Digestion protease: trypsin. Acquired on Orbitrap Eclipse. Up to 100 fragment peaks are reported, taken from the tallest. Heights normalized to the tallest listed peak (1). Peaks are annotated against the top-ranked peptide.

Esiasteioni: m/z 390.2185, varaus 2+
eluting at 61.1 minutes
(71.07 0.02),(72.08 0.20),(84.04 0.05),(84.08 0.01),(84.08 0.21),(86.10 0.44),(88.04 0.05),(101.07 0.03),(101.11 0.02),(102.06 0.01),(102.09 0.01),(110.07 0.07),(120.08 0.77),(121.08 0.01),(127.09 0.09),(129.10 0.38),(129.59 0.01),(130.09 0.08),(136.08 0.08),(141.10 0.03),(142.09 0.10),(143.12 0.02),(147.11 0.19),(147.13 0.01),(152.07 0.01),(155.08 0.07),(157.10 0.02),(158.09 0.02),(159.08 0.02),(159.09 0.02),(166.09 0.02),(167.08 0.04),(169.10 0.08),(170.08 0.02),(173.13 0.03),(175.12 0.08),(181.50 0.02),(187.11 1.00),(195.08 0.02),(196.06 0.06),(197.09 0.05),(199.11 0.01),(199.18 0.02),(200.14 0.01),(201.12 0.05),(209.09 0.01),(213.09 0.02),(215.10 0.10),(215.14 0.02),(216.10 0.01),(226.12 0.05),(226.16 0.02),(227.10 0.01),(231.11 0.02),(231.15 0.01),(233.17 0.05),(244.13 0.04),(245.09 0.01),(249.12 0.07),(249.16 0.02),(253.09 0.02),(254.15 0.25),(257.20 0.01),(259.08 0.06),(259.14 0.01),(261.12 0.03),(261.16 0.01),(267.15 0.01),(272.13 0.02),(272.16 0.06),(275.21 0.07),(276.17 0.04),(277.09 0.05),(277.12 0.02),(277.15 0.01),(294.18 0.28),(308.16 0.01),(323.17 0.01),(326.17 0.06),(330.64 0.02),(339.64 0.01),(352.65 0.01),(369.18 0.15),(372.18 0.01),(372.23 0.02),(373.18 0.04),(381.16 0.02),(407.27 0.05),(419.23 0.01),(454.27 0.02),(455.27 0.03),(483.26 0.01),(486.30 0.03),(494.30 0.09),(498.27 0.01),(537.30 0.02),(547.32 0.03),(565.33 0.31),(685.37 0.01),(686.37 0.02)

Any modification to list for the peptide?
No reportable modification.

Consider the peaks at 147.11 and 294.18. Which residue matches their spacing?
With a residue mass of 147.07, phenylalanine (F) matches the gap of 147.07.

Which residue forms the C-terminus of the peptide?
Residue: lysine (K).

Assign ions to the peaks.
147.11 -> y1 | 294.18 -> y2 | 407.27 -> y3 | 494.30 -> y4 | 565.33 -> y5 | 215.10 -> b2 | 129.10 -> y1-18 | 130.09 -> y1-17 | 276.17 -> y2-18 | 277.15 -> y2-17 | 547.32 -> y5-18 | 197.09 -> b2-18 | 88.04 -> a1 | 187.11 -> a2 | 159.08 -> internal-AS | 173.13 -> internal-SL-28 | 201.12 -> internal-SL | 254.15 -> internal-ASL-18 | 272.16 -> internal-ASL | 419.23 -> internal-ASLF | 72.08 -> immonium V | 84.08 -> immonium K-17 | 86.10 -> immonium L/I | 101.11 -> immonium K | 120.08 -> immonium F

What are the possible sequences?
DVASLFK (0.98)

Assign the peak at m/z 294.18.
m/z 294.18, ion y2, the last 2 residues (FK), charge 1+.

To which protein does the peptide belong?
Transmembrane protein (TGME49_288710, S8GHE1), residues 463 to 469.

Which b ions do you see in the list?
b2.